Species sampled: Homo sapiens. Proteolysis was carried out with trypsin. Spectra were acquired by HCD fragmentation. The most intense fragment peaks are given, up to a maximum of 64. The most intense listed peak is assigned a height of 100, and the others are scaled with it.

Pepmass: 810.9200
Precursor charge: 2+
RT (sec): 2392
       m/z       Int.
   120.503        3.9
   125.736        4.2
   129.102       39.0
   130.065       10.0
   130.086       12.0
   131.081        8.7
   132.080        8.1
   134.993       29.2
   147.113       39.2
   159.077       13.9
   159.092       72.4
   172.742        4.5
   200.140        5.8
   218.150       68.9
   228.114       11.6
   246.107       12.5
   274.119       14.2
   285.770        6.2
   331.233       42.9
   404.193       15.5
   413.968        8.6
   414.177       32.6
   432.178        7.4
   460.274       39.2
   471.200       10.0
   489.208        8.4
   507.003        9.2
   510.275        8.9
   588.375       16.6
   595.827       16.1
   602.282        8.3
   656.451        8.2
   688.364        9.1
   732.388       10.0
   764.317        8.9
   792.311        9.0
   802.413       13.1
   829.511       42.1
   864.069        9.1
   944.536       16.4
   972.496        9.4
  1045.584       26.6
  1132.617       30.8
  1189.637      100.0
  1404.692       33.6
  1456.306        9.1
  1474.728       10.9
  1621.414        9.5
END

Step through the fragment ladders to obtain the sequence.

A neutral mass of 1619.825 Da follows from the precursor at m/z 810.9200 with charge 2+.

y series (read from the C-terminus; start 19.018, water plus a proton):
y1 147.113: +128.095 = K
y2 218.150: +71.037 = A
y3 331.233: +113.083 = L/I
y4 460.274: +129.041 = E
y5 588.375: +128.101 = K
y7 829.511: +241.136 = a gap (could be L/I + Q, in either order)
y8 944.536: +115.025 = D
y9 1045.584: +101.048 = T
y10 1132.617: +87.033 = S
y11 1189.637: +57.020 = G
Remainder from the last y ion to MH+: 431.20 = an unread stretch

From a start of one proton (1.007), the b ions read from the N-terminal end:
b2 159.077: +158.070 = a gap (could be A + S, or G + T, in either order)
b3 246.107: +87.030 = S
b5 489.208: +243.101 = a gap (could be D + Q, or E + N, or G + W, in either order)
b? 792.311: +303.103 = an unread stretch
b? 1474.728: +682.417 = an unread stretch
Subtract the last b ion from the whole peptide (MH+, less water): 128.09 = K

Given the precursor mass, the b ion at 246.107 and the y ion at 1189.637 break bonds that are 186.10 apart: W

The steps fix [158.070 Da]SWGSTD[241.136 Da]KELAK, where a mass stands for residues that they leave open. I and L are not distinguished.

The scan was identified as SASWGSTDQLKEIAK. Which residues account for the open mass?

Gap 158.070 -> SA (158.069)
Gap 241.136 -> QL (241.143)
The peptide's calculated mass is 1619.816 Da.

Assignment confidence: 90%
Interpreted peaks: 147.113 y1, 218.150 y2, 331.233 y3, 460.274 y4, 588.375 y5, 829.511 y7, 944.536 y8, 1045.584 y9, 1132.617 y10, 1189.637 y11, 688.364 y12^2, 159.077 b2, 246.107 b3, 489.208 b5, 792.311 b8, 1474.728 b14, 129.102 y1-H2O, 130.086 y1-NH3, 200.140 y2-H2O, 414.177 b4-H2O, 471.200 b5-H2O, 131.081 a2, 764.317 a8, 274.119 SW internal, 159.092 immonium W